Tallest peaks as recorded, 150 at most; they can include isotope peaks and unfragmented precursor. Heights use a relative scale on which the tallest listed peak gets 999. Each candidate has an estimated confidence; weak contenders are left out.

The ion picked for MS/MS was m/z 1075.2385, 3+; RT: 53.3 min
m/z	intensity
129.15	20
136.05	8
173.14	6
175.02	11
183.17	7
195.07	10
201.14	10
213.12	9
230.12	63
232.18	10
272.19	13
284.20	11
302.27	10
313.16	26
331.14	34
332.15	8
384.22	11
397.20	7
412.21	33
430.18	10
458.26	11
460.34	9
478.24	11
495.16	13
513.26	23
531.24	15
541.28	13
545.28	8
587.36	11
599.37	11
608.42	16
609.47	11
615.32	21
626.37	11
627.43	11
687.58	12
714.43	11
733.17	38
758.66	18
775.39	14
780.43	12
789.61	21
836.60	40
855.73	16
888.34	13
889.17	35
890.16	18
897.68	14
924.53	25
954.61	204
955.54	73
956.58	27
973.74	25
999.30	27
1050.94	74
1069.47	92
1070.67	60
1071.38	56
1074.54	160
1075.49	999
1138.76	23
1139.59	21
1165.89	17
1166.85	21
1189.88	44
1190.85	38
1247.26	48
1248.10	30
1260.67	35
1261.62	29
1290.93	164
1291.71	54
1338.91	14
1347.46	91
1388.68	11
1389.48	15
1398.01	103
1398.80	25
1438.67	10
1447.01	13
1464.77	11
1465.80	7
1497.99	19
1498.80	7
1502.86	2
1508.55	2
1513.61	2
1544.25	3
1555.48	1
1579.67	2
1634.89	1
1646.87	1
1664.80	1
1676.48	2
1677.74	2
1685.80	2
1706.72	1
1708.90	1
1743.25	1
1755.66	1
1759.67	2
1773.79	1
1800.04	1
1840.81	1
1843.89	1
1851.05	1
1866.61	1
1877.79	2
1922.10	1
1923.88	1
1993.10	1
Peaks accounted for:
  129.15 y1-H2O
  213.12 b2-NH3
  230.12 b2
  313.16 b3-H2O
  331.14 b3
  412.21 b4-H2O
  430.18 b4
  460.34 y4-H2O
  478.24 y4
  513.26 b5-H2O
  531.24 b5
  615.32 y5
  626.37 b6-H2O
  733.17 y13^2+
  789.61 y14^2+
  897.68 y16^2+
  924.53 y8
  999.30 y28^3+
  1069.47 parent-H2O^3+
  1138.76 y10
  1139.59 y10 13C
  1189.88 y22^2+
  1290.93 y24^2+
  1347.46 y25^2+
  1398.01 y26^2+
  1464.77 y13
  1465.80 y13 13C
  1497.99 y28^2+
  1646.87 b16
  1922.10 y17
Proposed sequence: TQTVTISDTANAVKSEIPTKDVPIVHTETK
How sure: 0.99
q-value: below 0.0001
Protein: Protein 4.1 (Epb41, P48193)
Observed mass: 3222.694 Da
Order taken from the database: T1-Q2, S7-D8, T9-V13, S15-E16, P18-K20, D21-V22, P23-V25, T27-K30

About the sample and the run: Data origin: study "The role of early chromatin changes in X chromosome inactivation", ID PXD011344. Sample organism: Mus musculus. Recorded for this sample: strain: TX1072 female embryonic stem cell line or derived clone; material: embryonic stem cell nuclear extract; extract: anti-FLAG immunoprecipitation, on-bead digest. Digested with trypsin. Acquisition: HCD on Orbitrap Fusion. Fragment m/z values are accurate only to about 0.5.